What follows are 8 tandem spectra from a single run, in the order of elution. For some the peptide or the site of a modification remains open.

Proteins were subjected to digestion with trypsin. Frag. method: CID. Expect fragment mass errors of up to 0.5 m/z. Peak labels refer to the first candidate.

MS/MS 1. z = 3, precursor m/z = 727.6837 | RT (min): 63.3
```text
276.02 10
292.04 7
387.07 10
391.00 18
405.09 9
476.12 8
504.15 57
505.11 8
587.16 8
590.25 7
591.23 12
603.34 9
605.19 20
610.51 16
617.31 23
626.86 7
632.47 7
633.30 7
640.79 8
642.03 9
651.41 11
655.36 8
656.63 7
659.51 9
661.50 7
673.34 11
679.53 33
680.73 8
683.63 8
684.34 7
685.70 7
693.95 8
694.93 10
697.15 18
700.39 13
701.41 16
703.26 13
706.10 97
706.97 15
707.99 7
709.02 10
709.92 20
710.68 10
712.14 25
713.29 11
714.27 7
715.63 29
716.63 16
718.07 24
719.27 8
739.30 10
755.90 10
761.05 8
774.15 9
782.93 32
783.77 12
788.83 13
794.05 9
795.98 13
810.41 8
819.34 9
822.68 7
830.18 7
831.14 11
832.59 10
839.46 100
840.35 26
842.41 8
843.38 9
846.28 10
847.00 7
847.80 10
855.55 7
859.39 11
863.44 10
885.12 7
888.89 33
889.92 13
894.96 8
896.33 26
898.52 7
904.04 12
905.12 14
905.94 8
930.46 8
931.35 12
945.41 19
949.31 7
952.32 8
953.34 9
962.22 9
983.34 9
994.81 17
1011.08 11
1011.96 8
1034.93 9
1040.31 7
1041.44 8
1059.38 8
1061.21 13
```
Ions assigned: 839.46 y(15)^2 or b(15)^2, 504.15 y(4) or b(4), 888.89 b(16)^2, 782.93 b(14)^2, 617.31 y(5) or b(11)-H2O^2, 605.19 b(5), 945.41 y(17)^2, 391.00 b(3), 788.83 y(14)^2, 703.26 y(12)^2, 859.39 y(7), 387.07 y(3)-H2O, 276.02 y(2), 405.09 y(3), 953.34 b(17)^2, 1059.38 y(9), 587.16 b(5)-H2O, 930.46 y(8), 1041.44 y(9)-H2O, 292.04 b(2)
Ranked matches:
1) YQVITNGGQ[Deamidated]C[Carbamidomethyl]EAELIVEEK: 55%
2) YQVITN[Deamidated]GGQC[Carbamidomethyl]EAELIVEEK: 25%
3) something else: 20%
Observed mass: 2180.029 Da

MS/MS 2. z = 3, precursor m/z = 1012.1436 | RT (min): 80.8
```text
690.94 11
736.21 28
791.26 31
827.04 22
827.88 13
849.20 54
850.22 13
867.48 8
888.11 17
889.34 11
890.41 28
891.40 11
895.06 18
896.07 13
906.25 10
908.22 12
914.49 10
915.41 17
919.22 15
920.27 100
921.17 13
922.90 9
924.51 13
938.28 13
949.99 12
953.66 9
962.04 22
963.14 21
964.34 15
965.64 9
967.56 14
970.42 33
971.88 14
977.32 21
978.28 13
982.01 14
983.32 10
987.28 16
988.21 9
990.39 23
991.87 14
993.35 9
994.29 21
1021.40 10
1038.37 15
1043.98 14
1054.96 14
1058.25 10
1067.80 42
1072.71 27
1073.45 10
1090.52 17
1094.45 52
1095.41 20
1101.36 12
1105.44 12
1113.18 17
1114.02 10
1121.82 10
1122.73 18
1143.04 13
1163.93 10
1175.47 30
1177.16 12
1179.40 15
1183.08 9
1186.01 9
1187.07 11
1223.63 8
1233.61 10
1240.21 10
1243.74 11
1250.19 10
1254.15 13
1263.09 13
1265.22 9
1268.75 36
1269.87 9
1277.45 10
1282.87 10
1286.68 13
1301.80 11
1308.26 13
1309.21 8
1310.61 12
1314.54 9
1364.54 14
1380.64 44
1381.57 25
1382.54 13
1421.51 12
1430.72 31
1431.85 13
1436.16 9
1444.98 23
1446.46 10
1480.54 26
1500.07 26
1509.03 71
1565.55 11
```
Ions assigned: 1094.45 y(9), 970.42 b(16)^2, 791.26 y(6), 890.41 y(7), 1072.71 b(18)^2, 977.32 b(8), 1095.41 y(9) isotope, 978.28 b(8) isotope, 1308.26 b(22)^2, 1243.74 b(21)^2, 891.40 y(7) isotope, 922.90 y(15)^2, 1186.01 y(20)^2
Ranked matches:
1) LWYTVDKAPDAWDYSQGFVNEEMIR with an M+1 precursor: 85%
2) something else: 15%
Observed mass: 3033.409 Da (M+1 peak)
Order taken from the database: L1-V5, D6-A8, P9-D10, A11-Q16, G17-F18, N20-E21, M23-R25

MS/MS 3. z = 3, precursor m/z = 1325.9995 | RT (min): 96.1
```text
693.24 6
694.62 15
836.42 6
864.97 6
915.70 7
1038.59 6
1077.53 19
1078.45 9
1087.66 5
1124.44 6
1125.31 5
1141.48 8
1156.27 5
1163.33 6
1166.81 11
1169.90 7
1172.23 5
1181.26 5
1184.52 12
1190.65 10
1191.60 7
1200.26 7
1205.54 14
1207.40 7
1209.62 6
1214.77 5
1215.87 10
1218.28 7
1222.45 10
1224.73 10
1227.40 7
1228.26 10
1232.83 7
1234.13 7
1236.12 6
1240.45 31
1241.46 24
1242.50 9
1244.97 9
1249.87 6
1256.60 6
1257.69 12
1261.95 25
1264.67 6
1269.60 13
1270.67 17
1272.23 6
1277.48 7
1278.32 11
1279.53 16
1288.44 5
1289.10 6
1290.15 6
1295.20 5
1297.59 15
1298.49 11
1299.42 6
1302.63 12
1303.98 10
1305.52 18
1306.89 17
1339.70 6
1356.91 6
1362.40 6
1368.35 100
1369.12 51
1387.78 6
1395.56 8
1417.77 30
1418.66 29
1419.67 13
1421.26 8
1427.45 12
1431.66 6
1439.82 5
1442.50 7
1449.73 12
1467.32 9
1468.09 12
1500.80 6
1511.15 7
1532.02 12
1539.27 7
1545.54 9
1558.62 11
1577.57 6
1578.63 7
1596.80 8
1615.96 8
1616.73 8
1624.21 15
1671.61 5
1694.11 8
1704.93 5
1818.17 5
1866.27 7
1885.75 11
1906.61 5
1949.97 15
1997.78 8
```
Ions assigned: 1368.35 y(25)^2, 1240.45 b(13), 1417.77 y(26)^2, 1241.46 b(13) isotope, 1077.53 y(9), 1305.52 y(11), 1279.53 b(14)-H2O or b(26)^2, 1297.59 b(14), 1624.21 y(30)^2, 1184.52 y(21)^2, 1449.73 b(29)^2, 1532.02 y(28)^2, 1298.49 b(14) isotope, 1222.45 b(13)-H2O, 1190.65 y(10), 1078.45 y(9) isotope, 1467.32 y(27)^2, 1596.80 y(14)-H2O, 1141.48 b(12), 1191.60 y(10) isotope, 864.97 y(16)^2, 1500.80 y(13)-NH3, 836.42 y(15)^2, 1339.70 y(24)^2
Ranked matches:
1) NAVGSVSNPSEVVGPITC[Carbamidomethyl]IDSYGGPVIDLPLEYTEVVK with an M+1 precursor: 45%
2) NAVGSVSN[Deamidated]PSEVVGPITC[Carbamidomethyl]IDSYGGPVIDLPLEYTEVVK: 20%
3) N[Deamidated]AVGSVSNPSEVVGPITC[Carbamidomethyl]IDSYGGPVIDLPLEYTEVVK: 20%
4) something else: 15%
Observed mass: 3974.977 Da (M+1 peak)

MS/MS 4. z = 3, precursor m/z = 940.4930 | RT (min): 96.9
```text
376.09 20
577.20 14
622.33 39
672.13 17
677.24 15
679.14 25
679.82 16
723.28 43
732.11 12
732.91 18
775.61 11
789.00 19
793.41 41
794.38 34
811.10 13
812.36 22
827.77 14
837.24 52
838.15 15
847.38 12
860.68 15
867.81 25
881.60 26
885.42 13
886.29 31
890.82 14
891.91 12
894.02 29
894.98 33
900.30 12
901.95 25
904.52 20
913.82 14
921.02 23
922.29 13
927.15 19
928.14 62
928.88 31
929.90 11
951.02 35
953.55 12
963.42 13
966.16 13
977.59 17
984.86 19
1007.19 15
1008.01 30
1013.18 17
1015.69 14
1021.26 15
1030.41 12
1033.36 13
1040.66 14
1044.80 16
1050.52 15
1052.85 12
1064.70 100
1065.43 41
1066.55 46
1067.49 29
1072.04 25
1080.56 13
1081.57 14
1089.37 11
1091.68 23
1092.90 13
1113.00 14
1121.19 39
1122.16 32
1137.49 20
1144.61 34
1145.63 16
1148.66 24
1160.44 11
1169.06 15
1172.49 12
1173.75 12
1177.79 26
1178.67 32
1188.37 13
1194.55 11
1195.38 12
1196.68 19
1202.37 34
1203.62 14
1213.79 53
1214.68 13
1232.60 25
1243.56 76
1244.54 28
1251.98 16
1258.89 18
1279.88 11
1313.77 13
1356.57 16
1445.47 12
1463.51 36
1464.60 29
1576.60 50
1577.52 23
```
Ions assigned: 1243.56 y(11), 1213.79 b(22)-H2O^2, 837.24 b(15)^2, 1576.60 b(14), 723.28 b(13)-H2O^2, 622.33 y(11)^2, 1463.51 b(13), 886.29 b(8)-H2O or y(8)-H2O, 1464.60 b(13) isotope, 894.02 y(16)^2 or b(16)^2, 1244.54 y(11) isotope, 1072.04 b(19)^2, 679.14 y(12)^2, 1577.52 b(14) isotope, 376.09 y(3), 904.52 y(8) or b(8), 789.00 b(14)^2, 1356.57 y(12), 677.24 y(6), 1033.36 y(9) or b(9)
Ranked matches:
1) NPTLFIFAEN[Deamidated]DTVIPLEQVSTLTQK: 65%
2) N[Deamidated]PTLFIFAENDTVIPLEQVSTLTQK: 15%
3) something else: 20%
Observed mass: 2818.457 Da

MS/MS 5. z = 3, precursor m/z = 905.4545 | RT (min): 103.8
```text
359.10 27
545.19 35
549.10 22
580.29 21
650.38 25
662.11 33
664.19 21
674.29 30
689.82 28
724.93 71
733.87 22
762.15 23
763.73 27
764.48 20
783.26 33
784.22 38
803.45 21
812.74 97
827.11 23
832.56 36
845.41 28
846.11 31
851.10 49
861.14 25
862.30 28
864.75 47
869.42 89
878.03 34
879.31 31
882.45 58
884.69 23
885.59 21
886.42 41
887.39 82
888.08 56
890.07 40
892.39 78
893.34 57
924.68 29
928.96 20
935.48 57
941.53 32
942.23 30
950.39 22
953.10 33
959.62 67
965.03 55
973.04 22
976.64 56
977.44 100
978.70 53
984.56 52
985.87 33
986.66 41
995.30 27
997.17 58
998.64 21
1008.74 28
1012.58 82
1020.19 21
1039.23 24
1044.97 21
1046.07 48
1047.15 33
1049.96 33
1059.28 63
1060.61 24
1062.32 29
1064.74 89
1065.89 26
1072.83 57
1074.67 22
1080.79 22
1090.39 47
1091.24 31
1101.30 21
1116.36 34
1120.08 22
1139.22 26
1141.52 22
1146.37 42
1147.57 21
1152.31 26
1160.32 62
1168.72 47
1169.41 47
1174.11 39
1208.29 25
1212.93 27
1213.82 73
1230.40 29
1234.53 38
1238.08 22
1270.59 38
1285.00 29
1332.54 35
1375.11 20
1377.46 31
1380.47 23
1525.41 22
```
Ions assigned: 977.44 y(9), 812.74 b(14)^2, 869.42 b(15)^2, 1213.82 b(22)^2, 1090.39 y(10), 1270.59 b(23)^2, 545.19 y(5), 1091.24 y(10) isotope, 674.29 y(6), 1230.40 b(11), 689.82 b(12)^2, 845.41 y(8)-NH3, 862.30 y(8), 359.10 y(3), 803.45 b(14)-H2O^2
Ranked matches:
1) AIAFQDC[Carbamidomethyl]PVDLFFVLDTSESVALR with an M+1 precursor: 70%
2) AIAFQ[Deamidated]DC[Carbamidomethyl]PVDLFFVLDTSESVALR: 15%
3) something else: 15%
Observed mass: 2713.342 Da (M+1 peak)

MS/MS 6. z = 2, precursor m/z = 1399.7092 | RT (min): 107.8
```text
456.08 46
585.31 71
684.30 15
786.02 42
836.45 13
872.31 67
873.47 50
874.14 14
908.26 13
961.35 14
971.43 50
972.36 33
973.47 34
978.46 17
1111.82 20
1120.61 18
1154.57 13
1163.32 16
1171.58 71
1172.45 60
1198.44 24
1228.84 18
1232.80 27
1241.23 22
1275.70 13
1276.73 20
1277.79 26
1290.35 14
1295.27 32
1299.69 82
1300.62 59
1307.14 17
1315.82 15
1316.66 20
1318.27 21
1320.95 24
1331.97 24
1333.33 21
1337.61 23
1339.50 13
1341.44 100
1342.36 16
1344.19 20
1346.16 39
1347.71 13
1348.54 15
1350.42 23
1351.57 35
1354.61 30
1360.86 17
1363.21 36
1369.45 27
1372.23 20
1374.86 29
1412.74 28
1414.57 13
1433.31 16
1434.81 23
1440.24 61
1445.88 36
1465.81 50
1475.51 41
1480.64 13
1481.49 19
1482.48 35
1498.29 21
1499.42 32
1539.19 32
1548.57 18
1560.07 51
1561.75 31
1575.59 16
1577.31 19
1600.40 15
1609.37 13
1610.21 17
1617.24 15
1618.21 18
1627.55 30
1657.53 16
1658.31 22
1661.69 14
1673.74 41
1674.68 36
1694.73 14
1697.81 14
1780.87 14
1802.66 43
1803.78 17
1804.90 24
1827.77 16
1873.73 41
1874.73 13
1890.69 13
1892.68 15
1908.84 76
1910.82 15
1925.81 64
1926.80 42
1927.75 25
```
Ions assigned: 1299.69 y(12), 1908.84 b(17)-H2O, 585.31 y(5), 1171.58 y(11), 872.31 y(8), 1172.45 y(11) isotope, 1300.62 y(12) isotope, 971.43 y(9), 456.08 y(4), 1802.66 y(16), 1873.73 y(17), 1673.74 y(15), 1674.68 y(15) isotope, 972.36 y(9) isotope, 1499.42 b(13), 1627.55 b(14), 1412.74 y(13), 1369.45 b(12)-NH3, 1276.73 y(23)^2, 1481.49 b(13)-H2O, 1803.78 y(16) isotope, 978.46 b(9)-H2O, 1827.77 b(16), 684.30 y(6), 1874.73 y(17) isotope, 1154.57 y(11)-NH3, 908.26 b(8)-NH3
Ranked matches:
1) VFQSN[Deamidated]ANYAENFIQSIVSTVEPALR: 45%
2) VFQSNAN[Deamidated]YAENFIQSIVSTVEPALR: 25%
3) VFQ[Deamidated]SNANYAENFIQSIVSTVEPALR: 20%
4) VFQSNANYAEN[Deamidated]FIQSIVSTVEPALR: 5%
Observed mass: 2797.404 Da

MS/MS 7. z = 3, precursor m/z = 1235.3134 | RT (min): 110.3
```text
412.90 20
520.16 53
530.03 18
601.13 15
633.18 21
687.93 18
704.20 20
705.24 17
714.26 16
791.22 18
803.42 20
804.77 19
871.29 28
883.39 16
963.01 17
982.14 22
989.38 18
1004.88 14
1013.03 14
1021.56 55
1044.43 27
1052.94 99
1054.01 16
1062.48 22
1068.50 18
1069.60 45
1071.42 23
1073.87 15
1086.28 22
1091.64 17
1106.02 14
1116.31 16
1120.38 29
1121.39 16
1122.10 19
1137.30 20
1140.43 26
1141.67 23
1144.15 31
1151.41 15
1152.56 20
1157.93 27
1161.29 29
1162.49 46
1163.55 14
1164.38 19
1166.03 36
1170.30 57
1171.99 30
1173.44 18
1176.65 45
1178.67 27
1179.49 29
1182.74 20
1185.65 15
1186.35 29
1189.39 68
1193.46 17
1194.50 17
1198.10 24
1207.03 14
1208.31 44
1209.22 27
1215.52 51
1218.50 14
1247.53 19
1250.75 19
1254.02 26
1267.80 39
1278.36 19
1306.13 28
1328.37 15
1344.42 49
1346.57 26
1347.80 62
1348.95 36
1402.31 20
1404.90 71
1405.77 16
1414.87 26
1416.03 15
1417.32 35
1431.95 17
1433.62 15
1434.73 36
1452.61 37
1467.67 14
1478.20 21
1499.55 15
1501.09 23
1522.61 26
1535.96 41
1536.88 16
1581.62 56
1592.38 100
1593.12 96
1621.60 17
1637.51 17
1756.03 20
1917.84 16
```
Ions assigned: 1592.38 b(32)^2, 1052.94 b(22)-H2O^2, 1170.30 b(24)-H2O^2, 1021.56 y(9), 520.16 y(4), 1535.96 b(31)^2, 1179.49 b(24)^2, 1346.57 y(12), 633.18 y(5), 1756.03 b(35)-H2O^2, 803.42 y(7), 791.22 y(14)^2, 1433.62 b(16), 1106.02 b(23)^2
Ranked matches:
1) QGGAVPIGIGIGNADISEMQTISFIPDFAVAIPTFR with an M+1 precursor: 85%
2) something else: 15%
Observed mass: 3702.918 Da (M+1 peak)
Order taken from the database: Q1-I16, S17-I22, I25-D27, F28-A29, V30-A31, P33-R36

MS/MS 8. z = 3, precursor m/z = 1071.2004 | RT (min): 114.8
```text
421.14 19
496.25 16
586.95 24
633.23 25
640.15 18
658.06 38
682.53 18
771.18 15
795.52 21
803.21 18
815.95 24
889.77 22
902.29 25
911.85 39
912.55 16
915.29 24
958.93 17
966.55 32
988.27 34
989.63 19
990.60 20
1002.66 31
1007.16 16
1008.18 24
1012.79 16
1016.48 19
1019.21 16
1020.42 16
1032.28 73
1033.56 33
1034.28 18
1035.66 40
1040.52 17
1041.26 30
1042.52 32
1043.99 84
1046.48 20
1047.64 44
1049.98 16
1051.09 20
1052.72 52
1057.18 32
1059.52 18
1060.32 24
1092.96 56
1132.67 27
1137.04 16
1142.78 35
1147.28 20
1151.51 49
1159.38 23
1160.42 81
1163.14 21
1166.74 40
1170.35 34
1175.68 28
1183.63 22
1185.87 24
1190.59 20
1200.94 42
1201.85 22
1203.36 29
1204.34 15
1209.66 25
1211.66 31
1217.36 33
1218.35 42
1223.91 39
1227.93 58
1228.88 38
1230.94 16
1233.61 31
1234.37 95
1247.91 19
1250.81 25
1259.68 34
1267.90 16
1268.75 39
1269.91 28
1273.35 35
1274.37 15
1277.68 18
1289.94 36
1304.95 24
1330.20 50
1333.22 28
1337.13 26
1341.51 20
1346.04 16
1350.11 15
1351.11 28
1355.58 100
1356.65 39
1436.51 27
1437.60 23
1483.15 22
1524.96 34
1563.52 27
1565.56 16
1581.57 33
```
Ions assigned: 1289.94 b(25)^2, 1033.56 b(19)^2, 1211.66 y(23)^2, 633.23 y(5), 815.95 y(16)^2, 421.14 y(3), 1346.04 b(26)^2
Ranked matches:
1) SVC[Carbamidomethyl]ETVLMDFDALVQAQTGLGTAAVIVMDR with an M+1 precursor: 25%
2) something else: 75%
Observed mass: 3210.579 Da (M+1 peak)